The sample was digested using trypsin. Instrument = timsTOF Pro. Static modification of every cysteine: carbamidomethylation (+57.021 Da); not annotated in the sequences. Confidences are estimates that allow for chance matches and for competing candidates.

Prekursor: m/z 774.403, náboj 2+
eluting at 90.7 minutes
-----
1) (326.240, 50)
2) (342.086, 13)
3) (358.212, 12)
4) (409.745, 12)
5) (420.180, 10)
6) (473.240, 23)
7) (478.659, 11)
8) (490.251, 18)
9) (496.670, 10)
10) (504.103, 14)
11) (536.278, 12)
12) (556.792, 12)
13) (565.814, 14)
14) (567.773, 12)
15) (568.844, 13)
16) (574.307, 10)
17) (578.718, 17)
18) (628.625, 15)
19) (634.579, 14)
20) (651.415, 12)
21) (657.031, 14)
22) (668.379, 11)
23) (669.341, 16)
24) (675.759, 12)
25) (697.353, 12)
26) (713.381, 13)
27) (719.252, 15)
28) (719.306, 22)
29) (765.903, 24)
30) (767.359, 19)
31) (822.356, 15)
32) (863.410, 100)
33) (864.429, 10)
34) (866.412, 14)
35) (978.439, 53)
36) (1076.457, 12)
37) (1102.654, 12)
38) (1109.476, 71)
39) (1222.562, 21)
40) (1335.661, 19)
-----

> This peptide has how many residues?
Number of residues: 13.

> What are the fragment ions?
m/z 490.251: y4
m/z 863.410: y7 +PFE
m/z 978.439: y8 +D
m/z 1109.476: y9 +M
m/z 1222.562: y10 +L
m/z 1335.661: y11 +I
m/z 326.240: b3 +LVI
m/z 765.903: precursor-NH3²⁺
m/z 358.212: int(ILM)
m/z 473.240: int(ILMD)

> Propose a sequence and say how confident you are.
LVILMDPFEDDLK - 0.99

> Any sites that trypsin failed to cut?
No site was missed.

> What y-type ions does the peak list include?
y4, y7, y8, y9, y10 and y11.

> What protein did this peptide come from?
Long-chain-fatty-acid--CoA ligase (ACSL5, A0AAA9U1A1), residues 241 to 253.

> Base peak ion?
What appears at m/z 863.410 is y7, namely the last 7 residues (PFEDDLK), charge 1+.